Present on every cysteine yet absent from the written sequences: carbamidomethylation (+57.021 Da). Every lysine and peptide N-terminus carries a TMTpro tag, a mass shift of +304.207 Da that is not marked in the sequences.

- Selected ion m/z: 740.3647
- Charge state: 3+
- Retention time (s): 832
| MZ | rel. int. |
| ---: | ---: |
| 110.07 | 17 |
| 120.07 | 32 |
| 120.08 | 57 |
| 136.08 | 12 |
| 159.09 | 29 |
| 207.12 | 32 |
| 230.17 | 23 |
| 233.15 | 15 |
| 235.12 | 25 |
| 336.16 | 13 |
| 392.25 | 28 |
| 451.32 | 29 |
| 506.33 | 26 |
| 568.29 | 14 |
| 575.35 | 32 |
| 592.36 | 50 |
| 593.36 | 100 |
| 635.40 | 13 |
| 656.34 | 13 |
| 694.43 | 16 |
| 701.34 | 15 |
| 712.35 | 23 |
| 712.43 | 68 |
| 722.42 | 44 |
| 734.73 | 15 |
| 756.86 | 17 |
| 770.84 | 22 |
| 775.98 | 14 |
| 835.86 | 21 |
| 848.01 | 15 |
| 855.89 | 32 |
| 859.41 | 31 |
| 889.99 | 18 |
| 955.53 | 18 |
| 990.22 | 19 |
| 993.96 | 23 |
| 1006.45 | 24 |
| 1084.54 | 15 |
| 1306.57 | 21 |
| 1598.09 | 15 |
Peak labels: 110.07 -> H immonium | 120.07 -> y1 | 120.08 -> F immonium | 136.08 -> Y immonium | 159.09 -> W immonium | 233.15 -> y2 | 392.25 -> a1 | 568.29 -> int(PHLGY) | 712.35 -> b3 | 770.84 -> b9++ | 855.89 -> b11++ | 859.41 -> b4 | 993.96 -> b13++ | 1006.45 -> b5 | 1306.57 -> b7
Putative peptide: DYEFM[Oxidation]WNPHLGYILT
Certainty: very high, 99%
Calculated monoisotopic mass: 2218.0730 Da; Share of listed intensity explained: 36%; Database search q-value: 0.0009; Observed mass: 2218.072 Da; Residues the ladder does not order: D1-E3, W6-N7, P8-H9, L10-G11, Y12-I13

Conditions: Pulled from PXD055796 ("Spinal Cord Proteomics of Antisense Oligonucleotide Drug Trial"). Biological source: Homo sapiens. enzyme=trypsin. Tandem mass spectra were obtained on Orbitrap Astral by means of HCD fragmentation.